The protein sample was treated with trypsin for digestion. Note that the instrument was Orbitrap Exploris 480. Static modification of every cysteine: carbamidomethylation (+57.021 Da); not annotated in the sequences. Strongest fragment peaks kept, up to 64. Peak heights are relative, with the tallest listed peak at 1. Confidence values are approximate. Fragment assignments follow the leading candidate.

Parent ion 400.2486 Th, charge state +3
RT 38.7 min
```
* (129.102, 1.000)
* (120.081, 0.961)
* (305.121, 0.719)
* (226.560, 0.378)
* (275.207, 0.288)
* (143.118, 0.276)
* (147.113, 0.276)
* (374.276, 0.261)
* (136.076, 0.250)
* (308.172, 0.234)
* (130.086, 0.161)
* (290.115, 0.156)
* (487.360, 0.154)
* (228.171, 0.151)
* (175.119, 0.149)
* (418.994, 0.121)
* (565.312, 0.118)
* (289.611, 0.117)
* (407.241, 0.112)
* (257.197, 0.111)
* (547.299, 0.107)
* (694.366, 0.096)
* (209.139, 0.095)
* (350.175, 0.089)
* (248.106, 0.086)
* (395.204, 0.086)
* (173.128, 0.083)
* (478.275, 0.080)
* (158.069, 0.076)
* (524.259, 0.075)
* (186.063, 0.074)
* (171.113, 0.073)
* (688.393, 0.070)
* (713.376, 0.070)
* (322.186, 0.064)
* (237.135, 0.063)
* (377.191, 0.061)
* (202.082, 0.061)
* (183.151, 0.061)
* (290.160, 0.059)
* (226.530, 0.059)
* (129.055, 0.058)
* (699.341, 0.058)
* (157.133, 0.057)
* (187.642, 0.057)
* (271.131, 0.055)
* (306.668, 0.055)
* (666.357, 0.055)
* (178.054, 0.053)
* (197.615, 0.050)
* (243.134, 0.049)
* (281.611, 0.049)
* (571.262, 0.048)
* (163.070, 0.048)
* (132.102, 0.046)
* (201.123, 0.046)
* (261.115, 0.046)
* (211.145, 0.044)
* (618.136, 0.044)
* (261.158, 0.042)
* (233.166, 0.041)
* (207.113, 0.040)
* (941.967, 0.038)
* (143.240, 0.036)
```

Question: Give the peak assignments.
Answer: 147.113 y1 | 275.207 y2 | 374.276 y3 | 187.642 y3^2 | 487.360 y4 | 171.113 b2 | 308.172 b3 | 407.241 b4 | 478.275 b5 | 565.312 b6 | 129.102 y1-H2O | 130.086 y1-NH3 | 257.197 y2-H2O | 290.160 b3-H2O | 547.299 b6-H2O | 694.366 b7-H2O | 143.118 a2 | 395.204 int HVAS | 120.081 Imm-F

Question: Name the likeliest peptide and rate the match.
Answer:
* GIHVASFIVKK | high